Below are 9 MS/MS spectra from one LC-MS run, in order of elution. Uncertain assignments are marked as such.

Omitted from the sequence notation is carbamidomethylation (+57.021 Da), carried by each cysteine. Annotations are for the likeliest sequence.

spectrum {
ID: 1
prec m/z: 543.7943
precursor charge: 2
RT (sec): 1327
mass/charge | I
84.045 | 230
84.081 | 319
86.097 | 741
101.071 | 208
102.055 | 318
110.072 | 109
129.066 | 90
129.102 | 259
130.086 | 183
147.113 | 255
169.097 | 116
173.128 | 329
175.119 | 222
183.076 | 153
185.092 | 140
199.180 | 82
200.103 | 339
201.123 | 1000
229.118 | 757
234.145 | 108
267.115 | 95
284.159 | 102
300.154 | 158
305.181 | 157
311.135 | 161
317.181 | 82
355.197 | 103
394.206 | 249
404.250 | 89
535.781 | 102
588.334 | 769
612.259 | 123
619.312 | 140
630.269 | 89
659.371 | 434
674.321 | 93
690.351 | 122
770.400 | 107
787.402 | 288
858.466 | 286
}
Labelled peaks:
y1	147.113
y2	234.145
y3	305.181
y4	404.250
y6	588.334
y7	659.371
y9	858.466
b2	229.118
b3	300.154
y1-H2O	129.102
y1-NH3	130.086
y8-NH3	770.400
a2	201.123
int AP	169.097
int PS	185.092
int AQ	200.103
int PSV	284.159
int APSV	355.197
imm E-H2O	84.045
imm K-NH3	84.081
imm Q	101.071
imm E	102.055
Sequence: VEAQAPSVASK
Probability: 99%
PTMs: none; Chemical formula: C46H79N13O17; Intensity explained: 66%; Residues the ladder does not order: V1-E2, P6-S7

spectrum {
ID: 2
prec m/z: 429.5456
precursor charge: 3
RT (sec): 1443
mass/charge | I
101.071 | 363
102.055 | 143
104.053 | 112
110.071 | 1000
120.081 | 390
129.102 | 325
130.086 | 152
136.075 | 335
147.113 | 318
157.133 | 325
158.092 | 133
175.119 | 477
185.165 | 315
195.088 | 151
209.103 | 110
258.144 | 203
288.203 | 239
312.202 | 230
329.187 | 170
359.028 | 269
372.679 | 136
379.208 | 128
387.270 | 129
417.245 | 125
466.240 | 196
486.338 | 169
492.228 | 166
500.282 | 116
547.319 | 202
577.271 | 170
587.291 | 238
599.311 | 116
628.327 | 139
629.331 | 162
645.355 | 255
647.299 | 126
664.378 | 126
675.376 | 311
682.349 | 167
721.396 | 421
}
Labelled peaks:
y1	175.119
y3	379.208
y4	466.240
y1-NH3	158.092
y5-NH3	577.271
a1	101.071
imm H	110.071
imm F	120.081
Sequence: QQAHLDQSGFR
Probability: 90%
PTMs: none; Chemical formula: C54H83N19O18; Intensity explained: 31%; Residues the ladder does not order: Q1-Q7, G9-F10

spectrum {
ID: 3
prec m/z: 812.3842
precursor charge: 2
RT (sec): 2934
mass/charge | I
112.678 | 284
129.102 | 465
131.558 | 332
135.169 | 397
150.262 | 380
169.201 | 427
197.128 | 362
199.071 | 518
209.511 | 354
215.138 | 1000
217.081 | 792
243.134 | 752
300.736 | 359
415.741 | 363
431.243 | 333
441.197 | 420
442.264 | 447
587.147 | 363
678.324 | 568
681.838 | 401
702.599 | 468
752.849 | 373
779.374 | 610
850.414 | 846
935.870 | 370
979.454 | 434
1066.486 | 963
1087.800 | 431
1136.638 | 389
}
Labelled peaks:
y6	678.324
y7	779.374
y8	850.414
y9	979.454
y10	1066.486
b2	243.134
y1-H2O	129.102
b4-H2O	441.197
a2	215.138
Sequence: ELSEVSEATESTDVK
Probability: 90%
PTMs: none; Chemical formula: C66H110N16O31; Intensity explained: 43%; Residues the ladder does not order: E1-L2, S3-V5, E10-K15

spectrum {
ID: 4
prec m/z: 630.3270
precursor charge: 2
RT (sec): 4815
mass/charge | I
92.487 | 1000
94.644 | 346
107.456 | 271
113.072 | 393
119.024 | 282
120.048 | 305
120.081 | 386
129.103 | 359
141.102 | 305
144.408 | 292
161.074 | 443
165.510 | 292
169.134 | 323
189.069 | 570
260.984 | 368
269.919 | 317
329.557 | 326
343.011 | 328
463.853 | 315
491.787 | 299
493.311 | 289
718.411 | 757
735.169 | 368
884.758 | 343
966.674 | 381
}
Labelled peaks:
y6	718.411
b2	189.069
y1-H2O	129.103
a2	161.074
imm F	120.081
Sequence: GMANPAPVFLDK
Probability: 60%

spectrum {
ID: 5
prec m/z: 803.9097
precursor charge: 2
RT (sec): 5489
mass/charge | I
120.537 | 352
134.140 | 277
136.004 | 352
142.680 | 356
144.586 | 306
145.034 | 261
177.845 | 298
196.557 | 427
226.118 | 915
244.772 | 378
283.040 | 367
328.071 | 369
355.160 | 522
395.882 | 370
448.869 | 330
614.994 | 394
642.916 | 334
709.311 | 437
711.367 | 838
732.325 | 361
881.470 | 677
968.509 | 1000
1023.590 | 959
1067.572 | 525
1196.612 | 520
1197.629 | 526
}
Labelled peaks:
y7	881.470
y8	968.509
y9	1067.572
y10	1196.612
y12++	711.367
b7-NH3	709.311
int PQE	355.160
Sequence: GQPQEVSPDVYFIK
Probability: 90%
PTMs: none; Chemical formula: C74H111N17O23; Intensity explained: 36%; Residues the ladder does not order: G1-Q2, P3-Q4, P8-K14

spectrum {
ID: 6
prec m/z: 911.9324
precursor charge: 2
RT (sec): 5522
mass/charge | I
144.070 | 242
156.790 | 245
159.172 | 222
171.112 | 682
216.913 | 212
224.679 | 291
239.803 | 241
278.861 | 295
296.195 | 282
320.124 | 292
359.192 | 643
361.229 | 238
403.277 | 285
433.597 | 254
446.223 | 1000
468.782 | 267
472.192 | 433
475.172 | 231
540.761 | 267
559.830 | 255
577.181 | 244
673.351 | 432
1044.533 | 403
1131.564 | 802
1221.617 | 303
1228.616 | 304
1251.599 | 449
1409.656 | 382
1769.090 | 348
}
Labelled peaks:
y3	359.192
y4	446.223
y6	673.351
y10	1044.533
y11	1131.564
b2	171.112
int DGF	320.124
Sequence: VAADGFMSSNGINISPDK
Probability: 90%
PTMs: none; Chemical formula: C77H123N21O28S; Intensity explained: 40%; Residues the ladder does not order: V1-A2, A3-M7, S9-I12, N13-I14, P16-K18

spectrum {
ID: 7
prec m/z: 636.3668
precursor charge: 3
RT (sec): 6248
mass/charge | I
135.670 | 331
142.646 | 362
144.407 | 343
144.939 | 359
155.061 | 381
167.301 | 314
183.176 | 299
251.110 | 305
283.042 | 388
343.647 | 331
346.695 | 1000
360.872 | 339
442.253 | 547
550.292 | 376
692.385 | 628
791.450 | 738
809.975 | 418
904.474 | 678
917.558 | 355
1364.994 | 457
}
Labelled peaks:
y8	904.474
b6	692.385
b6++	346.695
b7	791.450
Sequence: RGHEVLVLVPESSLLMK
Probability: 60%

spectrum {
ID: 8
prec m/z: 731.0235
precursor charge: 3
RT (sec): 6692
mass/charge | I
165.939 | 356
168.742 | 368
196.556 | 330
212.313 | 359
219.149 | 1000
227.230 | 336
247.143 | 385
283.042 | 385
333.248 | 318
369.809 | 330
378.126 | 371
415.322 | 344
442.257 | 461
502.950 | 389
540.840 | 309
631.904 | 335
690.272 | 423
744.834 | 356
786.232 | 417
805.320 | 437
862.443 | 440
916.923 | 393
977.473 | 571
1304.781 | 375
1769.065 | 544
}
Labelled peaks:
y8	862.443
y9	977.473
y13++	744.834
b2	247.143
a2	219.149
Sequence: VFLLTEHCDVDGIESLTDK
Probability: 60%

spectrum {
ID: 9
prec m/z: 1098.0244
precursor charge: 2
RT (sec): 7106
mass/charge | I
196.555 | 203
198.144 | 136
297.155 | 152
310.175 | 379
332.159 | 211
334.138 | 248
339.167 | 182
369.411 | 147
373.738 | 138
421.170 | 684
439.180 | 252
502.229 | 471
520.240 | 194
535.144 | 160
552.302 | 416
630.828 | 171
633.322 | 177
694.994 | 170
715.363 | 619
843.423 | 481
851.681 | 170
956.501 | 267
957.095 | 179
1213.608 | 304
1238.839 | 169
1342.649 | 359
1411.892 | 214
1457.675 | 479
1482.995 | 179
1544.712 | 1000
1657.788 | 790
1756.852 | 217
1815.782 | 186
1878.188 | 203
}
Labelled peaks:
y2	310.175
y4	552.302
y5	715.363
y6	843.423
y7	956.501
y9	1213.608
y10	1342.649
y11	1457.675
y12	1544.712
y13	1657.788
y14	1756.852
b4	439.180
b3-H2O	334.138
b4-H2O	421.170
b5-H2O	520.240
b6-H2O	633.322
Sequence: TSYSVLSDEEQIQYEIYK
Probability: 99%
PTMs: none; Chemical formula: C98H147N21O36; Intensity explained: 67%; Residues the ladder does not order: T1-S4, E10-Q11, E15-I16, Y17-K18

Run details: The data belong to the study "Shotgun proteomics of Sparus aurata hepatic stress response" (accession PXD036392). The origin of the sample is Sparus aurata. Experimental condition: material: liver; trial: overcrowding; time: 54 days. Digestion enzyme: trypsin. The instrument in this experiment was Q Exactive.